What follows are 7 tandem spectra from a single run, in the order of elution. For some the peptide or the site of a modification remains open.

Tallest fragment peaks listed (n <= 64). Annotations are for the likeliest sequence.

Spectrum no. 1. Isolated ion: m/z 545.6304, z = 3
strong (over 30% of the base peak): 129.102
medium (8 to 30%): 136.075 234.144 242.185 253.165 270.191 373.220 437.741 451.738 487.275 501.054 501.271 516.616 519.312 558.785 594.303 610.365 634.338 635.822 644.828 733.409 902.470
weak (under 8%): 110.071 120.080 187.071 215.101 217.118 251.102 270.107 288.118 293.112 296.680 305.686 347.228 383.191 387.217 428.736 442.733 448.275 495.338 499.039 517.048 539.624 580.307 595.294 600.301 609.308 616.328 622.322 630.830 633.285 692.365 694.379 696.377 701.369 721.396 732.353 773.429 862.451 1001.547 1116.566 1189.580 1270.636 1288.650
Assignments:
234.144 y2+
347.228 y3+
448.275 y4+
519.312 y5+
634.338 y6+
733.409 y7+
862.451 y8+
270.191 b2+
495.338 b4+
610.365 b5+
305.686 b5++
773.429 b6+
387.217 b6++
902.470 b7+
451.738 b7++
1001.547 b8+
501.271 b8++
1116.566 b9+
558.785 b9++
594.303 b10++
1288.650 b11+
644.828 b11++
701.369 b12++
217.118 y2-NH3+
616.328 y6-H2O+
253.165 b2-NH3+
296.680 b5-H2O++
442.733 b7-H2O++
1270.636 b11-H2O+
635.822 b11-H2O++
692.365 b12-H2O++
539.624 parent-H2O+++
187.071 internal DA
215.101 internal VD
242.185 internal LK
270.107 internal DAT-H2O
288.118 internal DAT
293.112 internal YE
633.285 internal PKDYE
732.353 internal PKDYEV
136.075 Y immonium
Peptide: LRPKDYEVDATLKS
Conf.: high, 99%

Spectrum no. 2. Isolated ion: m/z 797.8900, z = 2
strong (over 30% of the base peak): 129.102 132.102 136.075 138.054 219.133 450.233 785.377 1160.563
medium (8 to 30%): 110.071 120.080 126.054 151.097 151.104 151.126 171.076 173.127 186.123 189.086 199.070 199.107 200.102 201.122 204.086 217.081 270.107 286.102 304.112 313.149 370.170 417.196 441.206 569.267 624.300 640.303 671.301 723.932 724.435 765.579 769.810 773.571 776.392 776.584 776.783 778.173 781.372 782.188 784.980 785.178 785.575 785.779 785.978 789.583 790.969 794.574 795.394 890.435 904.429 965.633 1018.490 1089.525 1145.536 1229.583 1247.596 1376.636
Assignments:
132.102 y1+
219.133 y2+
904.429 y10+
1145.536 y13+
186.123 b2+
450.233 b4+
890.435 b9+
1018.490 b11+
1089.525 b12+
1160.563 b13+
1247.596 b14+
624.300 b14++
1376.636 b15+
201.122 y2-H2O+
417.196 y4-H2O+
1229.583 b14-H2O+
200.102 internal AGA
286.102 internal SES-H2O
304.112 internal SES
370.170 internal PSGQ
441.206 internal PSGQA
136.075 Y immonium
Peptide: GKYTPSGQAGAAASESL
Conf.: high, 99%

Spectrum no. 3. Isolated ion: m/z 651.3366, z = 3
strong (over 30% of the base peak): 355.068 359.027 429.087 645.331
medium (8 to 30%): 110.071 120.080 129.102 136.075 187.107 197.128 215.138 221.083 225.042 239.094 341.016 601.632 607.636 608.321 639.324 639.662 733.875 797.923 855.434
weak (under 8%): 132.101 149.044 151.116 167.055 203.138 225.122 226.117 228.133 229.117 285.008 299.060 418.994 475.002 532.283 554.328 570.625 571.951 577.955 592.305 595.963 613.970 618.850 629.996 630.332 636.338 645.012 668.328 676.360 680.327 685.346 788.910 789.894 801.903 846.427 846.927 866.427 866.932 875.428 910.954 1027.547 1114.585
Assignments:
132.101 y1+
203.138 y2+
554.328 y9++
618.850 y10++
676.360 y11++
733.875 y12++
797.923 y13++
532.283 y13+++
855.434 y14++
570.625 y14+++
608.321 y15+++
875.428 b14++
910.954 b15++
788.910 y13-H2O++
846.427 y14-H2O++
846.927 y14-NH3++
225.122 b2-H2O+
801.903 b13-H2O++
866.427 b14-H2O++
215.138 a2+
645.331 parent-H2O+++
136.075 Y immonium
866.932 b14-H2O++ M+1
Peptide: ELDKDDESLRKYKEAL
Conf.: high, 99%

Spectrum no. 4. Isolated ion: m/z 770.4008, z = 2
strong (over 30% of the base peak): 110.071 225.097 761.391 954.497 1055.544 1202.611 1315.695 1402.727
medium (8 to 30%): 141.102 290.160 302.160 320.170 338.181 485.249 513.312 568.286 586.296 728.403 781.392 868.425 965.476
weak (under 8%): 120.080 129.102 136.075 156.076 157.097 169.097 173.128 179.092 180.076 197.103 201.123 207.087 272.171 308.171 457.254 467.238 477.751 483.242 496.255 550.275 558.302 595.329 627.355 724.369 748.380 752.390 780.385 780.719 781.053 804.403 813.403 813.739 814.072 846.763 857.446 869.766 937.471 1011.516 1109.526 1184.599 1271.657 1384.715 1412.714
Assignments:
513.312 y5+
627.355 y6+
728.403 y7+
857.446 y8+
954.497 y9+
477.751 y9++
1055.544 y10+
1202.611 y11+
1315.695 y12+
1402.727 y13+
225.097 b2+
338.181 b3+
485.249 b4+
586.296 b5+
937.471 y9-NH3+
1184.599 y11-H2O+
1384.715 y13-H2O+
207.087 b2-H2O+
320.170 b3-H2O+
467.238 b4-H2O+
568.286 b5-H2O+
197.103 a2+
457.254 a4+
558.302 a5+
761.391 parent-H2O++
173.128 internal SI-CO
201.123 internal SI
110.071 H immonium
120.080 F immonium
Peptide: HSIFTPETNPRAGL
Conf.: high, 99%

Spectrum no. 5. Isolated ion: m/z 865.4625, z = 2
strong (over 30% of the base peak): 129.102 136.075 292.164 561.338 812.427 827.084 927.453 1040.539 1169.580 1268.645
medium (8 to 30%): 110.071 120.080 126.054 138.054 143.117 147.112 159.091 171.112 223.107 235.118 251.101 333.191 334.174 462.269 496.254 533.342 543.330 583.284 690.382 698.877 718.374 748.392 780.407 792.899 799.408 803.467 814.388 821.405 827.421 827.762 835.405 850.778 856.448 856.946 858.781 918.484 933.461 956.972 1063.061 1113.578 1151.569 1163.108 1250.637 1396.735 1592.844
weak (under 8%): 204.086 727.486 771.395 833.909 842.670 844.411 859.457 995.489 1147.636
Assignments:
147.112 y1+
333.191 y2+
496.254 y3+
583.284 y4+
812.427 y6+
927.453 y7+
1040.539 y8+
1169.580 y9+
1268.645 y10+
1396.735 y11+
698.877 y11++
780.407 y12++
171.112 b2+
334.174 b3+
462.269 b4+
561.338 b5+
690.382 b6+
803.467 b7+
918.484 b8+
1147.636 b10+
129.102 y1-H2O+
1151.569 y9-H2O+
1250.637 y10-H2O+
771.395 y12-H2O++
543.330 b5-H2O+
143.117 a2+
533.342 a5+
856.448 parent-H2O++
856.946 parent-NH3++
223.107 internal SY-CO
251.101 internal SY
292.164 internal YK
136.075 Y immonium
159.091 W immonium
Peptide: GIYKVEIDTKSYWK
Conf.: medium, 65%
Alternatives: GLYKVELDTKSYWK (very low, 30%)
The I/L forms fit the peaks equally well.

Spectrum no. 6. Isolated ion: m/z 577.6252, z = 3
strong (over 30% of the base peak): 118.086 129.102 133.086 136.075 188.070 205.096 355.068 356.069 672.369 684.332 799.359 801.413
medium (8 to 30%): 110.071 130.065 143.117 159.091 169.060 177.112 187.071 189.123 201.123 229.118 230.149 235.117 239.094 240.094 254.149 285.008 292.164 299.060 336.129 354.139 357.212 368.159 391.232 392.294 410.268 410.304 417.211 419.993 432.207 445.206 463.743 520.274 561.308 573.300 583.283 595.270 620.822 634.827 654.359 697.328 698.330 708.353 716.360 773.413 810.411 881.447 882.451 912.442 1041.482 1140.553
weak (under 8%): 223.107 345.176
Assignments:
205.096 y1+
368.159 y2+
583.283 y4+
684.332 y5+
799.359 y6+
912.442 y7+
1041.482 y8+
1140.553 y9+
634.827 y10++
716.360 y11++
801.413 y13++
187.071 b2+
169.060 b2-H2O+
445.206 b4-H2O+
573.300 b5-H2O+
672.369 b6-H2O+
345.176 internal DTK
357.212 internal KVE
391.232 internal YKV
432.207 internal DTKS
520.274 internal YKVE
136.075 Y immonium
159.091 W immonium
Peptide: EGIYKVEIDTKSYW
Conf.: medium, 65%
Alternatives: EGLYKVELDTKSYW (very low, 30%)
The I/L forms fit the peaks equally well.
Probable co-eluting peptide: DTHPFVIAKTELSTAV/3 at m/z 576.98, with y1+ 118.086, y2+ 189.123, b3+ 354.139, b6+ 697.328, b7+ 810.411, b8+ 881.447

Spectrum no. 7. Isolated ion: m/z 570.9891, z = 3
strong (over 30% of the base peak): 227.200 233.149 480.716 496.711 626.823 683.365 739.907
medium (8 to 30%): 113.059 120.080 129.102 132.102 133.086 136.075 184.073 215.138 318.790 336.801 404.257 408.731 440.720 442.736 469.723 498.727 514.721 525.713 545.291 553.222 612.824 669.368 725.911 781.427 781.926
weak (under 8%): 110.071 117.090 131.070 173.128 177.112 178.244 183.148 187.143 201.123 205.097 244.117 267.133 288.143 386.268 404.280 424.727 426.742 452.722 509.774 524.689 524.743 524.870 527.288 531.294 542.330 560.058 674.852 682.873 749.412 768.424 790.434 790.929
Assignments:
132.102 y1+
233.149 y2+
509.774 b8++
545.291 b9++
626.823 b10++
683.365 b11++
739.907 b12++
790.434 b13++
215.138 y2-H2O+
674.852 b11-NH3++
781.427 b13-H2O++
120.080 F immonium
136.075 Y immonium
781.926 b13-H2O++ M+1
790.929 b13++ M+1
Peptide: RRKDFVSEAYLITL
Conf.: low, 45%
Alternatives: RRKDFVSEAYLLTL (low, 45%)
The I/L forms fit the peaks equally well.

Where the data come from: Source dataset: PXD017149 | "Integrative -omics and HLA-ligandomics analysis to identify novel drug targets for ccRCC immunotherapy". Species sampled: Homo sapiens. Conditions of this sample: material: tumor tissue; clinical group: clear cell renal cell carcinoma; extract: HLA class II peptides (Tü39 and L243 immunoprecipitation). Digestion: none; peptides measured without protease treatment. These are HCD spectra acquired on LTQ Orbitrap.